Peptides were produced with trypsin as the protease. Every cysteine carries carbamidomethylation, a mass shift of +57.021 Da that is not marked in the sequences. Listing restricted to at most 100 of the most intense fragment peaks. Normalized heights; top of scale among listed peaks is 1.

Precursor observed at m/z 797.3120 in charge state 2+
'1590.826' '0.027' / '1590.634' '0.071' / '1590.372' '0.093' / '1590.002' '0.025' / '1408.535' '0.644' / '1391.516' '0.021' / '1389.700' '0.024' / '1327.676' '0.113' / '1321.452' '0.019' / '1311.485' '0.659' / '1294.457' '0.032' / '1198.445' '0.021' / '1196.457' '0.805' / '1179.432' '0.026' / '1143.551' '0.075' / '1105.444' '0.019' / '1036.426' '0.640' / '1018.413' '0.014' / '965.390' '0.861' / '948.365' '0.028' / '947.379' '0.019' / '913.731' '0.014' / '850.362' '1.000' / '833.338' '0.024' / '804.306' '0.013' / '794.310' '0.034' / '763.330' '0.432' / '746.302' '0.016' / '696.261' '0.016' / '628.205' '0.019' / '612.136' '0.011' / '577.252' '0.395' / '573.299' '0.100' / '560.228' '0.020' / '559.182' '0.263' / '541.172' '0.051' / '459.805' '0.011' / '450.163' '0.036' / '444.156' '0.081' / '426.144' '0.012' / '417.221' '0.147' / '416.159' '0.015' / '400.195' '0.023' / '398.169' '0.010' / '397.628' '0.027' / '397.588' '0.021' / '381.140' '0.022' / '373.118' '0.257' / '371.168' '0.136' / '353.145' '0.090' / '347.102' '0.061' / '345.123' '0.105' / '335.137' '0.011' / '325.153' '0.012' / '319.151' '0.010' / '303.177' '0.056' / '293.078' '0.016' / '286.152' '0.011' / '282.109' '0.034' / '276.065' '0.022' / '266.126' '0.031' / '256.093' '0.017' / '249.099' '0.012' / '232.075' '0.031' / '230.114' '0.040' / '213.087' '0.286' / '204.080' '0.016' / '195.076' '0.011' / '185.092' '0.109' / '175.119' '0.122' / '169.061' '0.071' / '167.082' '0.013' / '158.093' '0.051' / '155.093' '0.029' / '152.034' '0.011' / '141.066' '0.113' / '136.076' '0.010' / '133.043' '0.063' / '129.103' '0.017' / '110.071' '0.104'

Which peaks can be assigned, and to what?
175.119: y1
303.177: y2
417.221: y3
577.252: y4
763.330: y5
850.362: y6
965.390: y7
1036.426: y8
1196.457: y9
1311.485: y10
1408.535: y11
398.169: b4
286.152: y2-NH3
400.195: y3-NH3
560.228: y4-NH3
746.302: y5-NH3
833.338: y6-NH3
947.379: y7-H2O
948.365: y7-NH3
1018.413: y8-H2O
1179.432: y9-NH3
1294.457: y10-NH3
1391.516: y11-NH3
696.261: y11-NH3++
169.061: b2-NH3
381.140: b4-NH3
541.172: b5-NH3
158.093: a2
185.092: PD-CO internal
204.080: CA-CO internal
213.087: PD internal
232.075: CA internal
276.065: DC internal
347.102: DCA internal
373.118: PDC internal
444.156: PDCA internal
559.182: PDCAD internal
133.043: immonium C(cam)

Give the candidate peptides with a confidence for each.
{"ANPDCADSWCNQR": "very high, 99%"}

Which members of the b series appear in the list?
b4.

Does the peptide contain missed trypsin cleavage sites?
None present.

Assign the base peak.
m/z 850.362 = y6; the last 6 residues (SWCNQR), charge 1+.

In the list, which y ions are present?
y1, y2, y3, y4, y5, y6, y7, y8, y9, y10 and y11.